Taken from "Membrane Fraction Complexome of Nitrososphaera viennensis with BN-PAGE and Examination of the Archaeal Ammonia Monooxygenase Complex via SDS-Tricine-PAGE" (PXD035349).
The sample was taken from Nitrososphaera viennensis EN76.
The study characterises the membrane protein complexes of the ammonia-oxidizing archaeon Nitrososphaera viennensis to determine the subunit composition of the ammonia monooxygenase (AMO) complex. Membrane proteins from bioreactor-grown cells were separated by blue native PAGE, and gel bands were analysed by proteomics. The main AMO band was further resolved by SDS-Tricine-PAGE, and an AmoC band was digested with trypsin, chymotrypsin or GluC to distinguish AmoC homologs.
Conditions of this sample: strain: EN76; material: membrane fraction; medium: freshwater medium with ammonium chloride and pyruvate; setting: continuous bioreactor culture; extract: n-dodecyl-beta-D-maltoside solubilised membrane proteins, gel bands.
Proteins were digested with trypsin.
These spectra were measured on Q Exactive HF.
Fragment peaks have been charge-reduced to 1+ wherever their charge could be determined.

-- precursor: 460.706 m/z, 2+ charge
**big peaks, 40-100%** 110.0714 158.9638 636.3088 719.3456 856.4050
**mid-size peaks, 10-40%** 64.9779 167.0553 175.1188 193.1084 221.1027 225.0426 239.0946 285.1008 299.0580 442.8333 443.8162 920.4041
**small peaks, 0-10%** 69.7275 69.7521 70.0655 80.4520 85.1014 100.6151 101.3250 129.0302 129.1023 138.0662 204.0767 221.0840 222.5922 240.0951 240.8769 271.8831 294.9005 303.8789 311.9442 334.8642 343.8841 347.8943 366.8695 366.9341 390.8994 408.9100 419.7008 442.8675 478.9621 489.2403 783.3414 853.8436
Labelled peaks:
- 110.0714: imm H
- 719.3456: y6-CH4SO+
- 636.3088: y5+
- 920.4041: p+
- 221.1027: b2-CH4SO+
- 175.1188: y1+
- 285.1008: b2+
- 783.3414: y6+
- 489.2403: y4+
Sequences that fit:
#1 HM[+15.9949]FNAER, probability 99%
Intensity explained: 41%
Cleavages seen: 4 of 6
Protein match: 2-hydroxyacid dehydrogenase (NVIE_016370, A0A060HH33)
Residues: 216-222
Protein's organism: Nitrososphaera viennensis
Observed mass: 919.397 Da
Stretches of unproven order: N4-E6